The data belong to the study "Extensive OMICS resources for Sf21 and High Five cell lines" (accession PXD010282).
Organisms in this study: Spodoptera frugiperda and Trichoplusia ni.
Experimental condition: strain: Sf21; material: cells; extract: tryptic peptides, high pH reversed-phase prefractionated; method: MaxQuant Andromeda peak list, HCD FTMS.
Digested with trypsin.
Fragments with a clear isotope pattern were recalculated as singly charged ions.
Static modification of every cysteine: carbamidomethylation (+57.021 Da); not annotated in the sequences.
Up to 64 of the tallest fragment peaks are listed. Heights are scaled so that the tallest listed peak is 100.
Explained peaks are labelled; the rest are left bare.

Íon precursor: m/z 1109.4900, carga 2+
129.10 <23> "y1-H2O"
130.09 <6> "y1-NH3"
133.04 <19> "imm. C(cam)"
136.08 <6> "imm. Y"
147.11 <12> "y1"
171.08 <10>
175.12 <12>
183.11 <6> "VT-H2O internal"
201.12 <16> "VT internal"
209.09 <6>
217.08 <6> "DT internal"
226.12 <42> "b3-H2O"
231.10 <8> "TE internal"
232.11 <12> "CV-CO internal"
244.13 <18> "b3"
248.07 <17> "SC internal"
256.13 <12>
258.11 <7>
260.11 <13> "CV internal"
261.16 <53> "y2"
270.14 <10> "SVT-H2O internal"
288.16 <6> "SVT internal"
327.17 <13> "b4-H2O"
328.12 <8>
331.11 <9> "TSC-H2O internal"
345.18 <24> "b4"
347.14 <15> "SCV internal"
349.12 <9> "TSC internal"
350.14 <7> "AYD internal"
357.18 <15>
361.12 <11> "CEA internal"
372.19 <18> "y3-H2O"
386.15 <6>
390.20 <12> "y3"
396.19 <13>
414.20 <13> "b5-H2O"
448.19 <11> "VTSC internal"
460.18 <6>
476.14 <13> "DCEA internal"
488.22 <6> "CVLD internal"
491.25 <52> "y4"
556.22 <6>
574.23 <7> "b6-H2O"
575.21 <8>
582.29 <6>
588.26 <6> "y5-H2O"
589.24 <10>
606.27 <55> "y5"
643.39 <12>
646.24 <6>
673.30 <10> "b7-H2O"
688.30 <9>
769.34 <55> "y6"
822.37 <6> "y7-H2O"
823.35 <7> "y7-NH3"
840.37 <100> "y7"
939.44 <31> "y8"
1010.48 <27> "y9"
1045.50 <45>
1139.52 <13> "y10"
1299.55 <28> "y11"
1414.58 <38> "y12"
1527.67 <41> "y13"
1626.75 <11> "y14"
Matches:
* GSVTSCVLDCEAVAYDTENK - 0.99
Modified residues: only the fixed ones | Calculated monoisotopic mass: 2216.9566 Da | Error: +4.0 ppm | Explained intensity: 82% | Cleavages seen: 16 of 19 | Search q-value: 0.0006 | Protein match: DNA ligase (LOC118277500, A0A9R0DSC9) | Location: 583-602 | Species: Spodoptera frugiperda